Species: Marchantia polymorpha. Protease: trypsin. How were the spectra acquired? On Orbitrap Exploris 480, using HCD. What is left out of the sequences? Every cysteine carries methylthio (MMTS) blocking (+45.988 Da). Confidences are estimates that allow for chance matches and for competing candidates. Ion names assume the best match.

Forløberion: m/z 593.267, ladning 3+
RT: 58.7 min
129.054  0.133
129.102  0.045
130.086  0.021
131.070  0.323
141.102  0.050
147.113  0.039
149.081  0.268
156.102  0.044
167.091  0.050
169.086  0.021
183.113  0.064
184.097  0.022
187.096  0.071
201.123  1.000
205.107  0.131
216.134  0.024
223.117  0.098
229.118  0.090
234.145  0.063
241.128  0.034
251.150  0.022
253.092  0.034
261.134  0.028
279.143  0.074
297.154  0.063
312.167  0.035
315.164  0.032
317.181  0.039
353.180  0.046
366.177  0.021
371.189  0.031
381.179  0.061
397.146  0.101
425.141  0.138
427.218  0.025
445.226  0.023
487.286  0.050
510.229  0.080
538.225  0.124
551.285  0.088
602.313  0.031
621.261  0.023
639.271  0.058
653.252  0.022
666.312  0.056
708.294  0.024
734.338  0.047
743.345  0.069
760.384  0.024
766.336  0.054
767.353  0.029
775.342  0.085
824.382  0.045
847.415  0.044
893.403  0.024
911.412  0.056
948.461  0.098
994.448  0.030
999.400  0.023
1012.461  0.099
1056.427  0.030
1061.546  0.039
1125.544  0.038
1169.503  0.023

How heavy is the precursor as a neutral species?
1776.779 Da [(m/z − 1.00728) × 3].

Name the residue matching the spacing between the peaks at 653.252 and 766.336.
A residue mass of 113.084, that of leucine or isoleucine (L/I), matches the observed gap of 113.084.

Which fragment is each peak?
{"147.113": "y1", "234.145": "y2", "381.179": "y3", "551.285": "y5", "666.312": "y6", "767.353": "y7", "824.382": "y8", "911.412": "y9", "1012.461": "y10", "1125.544": "y11", "775.342": "y15^2", "229.118": "b2", "653.252": "b6", "766.336": "b7", "129.102": "y1-H2O", "130.086": "y1-NH3", "216.134": "y2-H2O", "317.181": "y3-CH4SO", "487.286": "y5-CH4SO", "602.313": "y6-CH4SO", "760.384": "y8-CH4SO", "847.415": "y9-CH4SO", "893.403": "y9-H2O", "948.461": "y10-CH4SO", "994.448": "y10-H2O", "1061.546": "y11-CH4SO", "743.345": "y15-CH4SO^2", "201.123": "a2", "251.150": "int HL", "253.092": "int DH", "366.177": "int DHL", "425.141": "int GDDH"}

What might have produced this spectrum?
DLGDDHLTSGTDGLM[+15.9949]SK
Certainty: 99%

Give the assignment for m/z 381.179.
It is y3 at m/z 381.179: the last 3 residues (MSK), charge 1+.

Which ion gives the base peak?
The ion a2 gives the peak at m/z 201.123; it corresponds to the first 2 residues (DL), charge 1+, minus CO.